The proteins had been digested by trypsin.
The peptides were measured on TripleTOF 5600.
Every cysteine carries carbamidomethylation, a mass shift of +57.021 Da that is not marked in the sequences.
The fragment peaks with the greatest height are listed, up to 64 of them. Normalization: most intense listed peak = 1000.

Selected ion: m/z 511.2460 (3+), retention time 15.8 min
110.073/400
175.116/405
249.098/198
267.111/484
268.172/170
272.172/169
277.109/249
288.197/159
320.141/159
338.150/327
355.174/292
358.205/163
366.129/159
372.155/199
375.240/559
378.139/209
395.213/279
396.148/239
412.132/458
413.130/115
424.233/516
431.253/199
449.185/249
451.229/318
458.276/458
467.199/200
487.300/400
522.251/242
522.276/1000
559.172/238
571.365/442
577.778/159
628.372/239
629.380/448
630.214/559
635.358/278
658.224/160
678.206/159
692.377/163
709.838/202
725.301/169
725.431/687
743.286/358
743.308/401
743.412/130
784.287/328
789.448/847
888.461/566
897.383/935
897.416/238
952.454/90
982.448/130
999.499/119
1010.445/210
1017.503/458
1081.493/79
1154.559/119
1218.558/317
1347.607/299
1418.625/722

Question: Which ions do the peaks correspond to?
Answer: y4 522.276; b8 897.383; y7 789.448; y12 1418.625; y7-CH4SO 725.431; y8-CH4SO 888.461; y3 375.240; internal-EH 267.111; y4-CH4SO 458.276; y9-CH4SO 1017.503; y1 175.116; b6 743.308; Imm-H 110.073; internal-AEH 338.150; b4 451.229; y10 1218.558; y11 1347.607; y7++ 395.213; y5 635.358; b8++ 449.185; y6-CH4SO 628.372; internal-EHE 396.148; b9 1010.445; internal-EHE-H2O 378.139; y12++ 709.838; b6++ 372.155; internal-EH-H2O 249.098; b6-H2O 725.301; y3-NH3 358.205; y6 692.377; y2 288.197; y10-CH4SO 1154.559; y8 952.454; y9 1081.493

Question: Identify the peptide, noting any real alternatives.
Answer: IAEHEM(+31.99)PGLM(+15.99)SLR (confidence 0.90)

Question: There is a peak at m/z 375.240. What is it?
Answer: The ion y3 gives the peak at m/z 375.240; it corresponds to the last 3 residues (SLR), charge 1+.

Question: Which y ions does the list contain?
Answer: y1, y2, y3, y4, y5, y6, y7, y8, y9, y10, y11 and y12.